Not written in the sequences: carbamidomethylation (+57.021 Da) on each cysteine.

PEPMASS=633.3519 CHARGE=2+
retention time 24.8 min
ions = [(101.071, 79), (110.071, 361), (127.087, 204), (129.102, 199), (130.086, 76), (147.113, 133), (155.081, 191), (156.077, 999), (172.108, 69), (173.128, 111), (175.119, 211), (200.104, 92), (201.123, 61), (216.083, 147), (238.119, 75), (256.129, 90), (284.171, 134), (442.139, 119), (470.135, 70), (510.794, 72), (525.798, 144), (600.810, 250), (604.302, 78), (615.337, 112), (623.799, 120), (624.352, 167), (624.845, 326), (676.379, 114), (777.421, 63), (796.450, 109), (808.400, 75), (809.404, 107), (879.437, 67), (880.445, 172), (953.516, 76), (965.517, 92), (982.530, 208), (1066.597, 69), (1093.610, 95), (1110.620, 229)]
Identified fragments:
y(1): 156.077
imm(H): 110.071
b(10): 1110.620
b(9): 982.530
y(2): 284.171
internal LS-CO: 173.128
b(2): 200.104
a(1): 101.071
y(8): 953.516
a(2): 172.108
y(9): 1066.597
internal LS: 201.123
Best candidate: QALSLRPTDKH
Match probability: 90%
Theoretical neutral mass: 1264.6888 Da | Error: +0.4 ppm | Intensity explained: 40% | Bonds covered: 4 of 10 | Protein's organism: Mus musculus | Measured neutral mass: 1264.689 Da | Residues the ladder does not order: Q1-A2, S4-D9

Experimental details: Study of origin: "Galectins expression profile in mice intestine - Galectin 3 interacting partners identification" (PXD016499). The sample was prepared from Mus musculus. Sample details: strain: C57BL/6; material: jejunum enterocytes. The sample was digested using trypsin. Fragmentation used: HCD.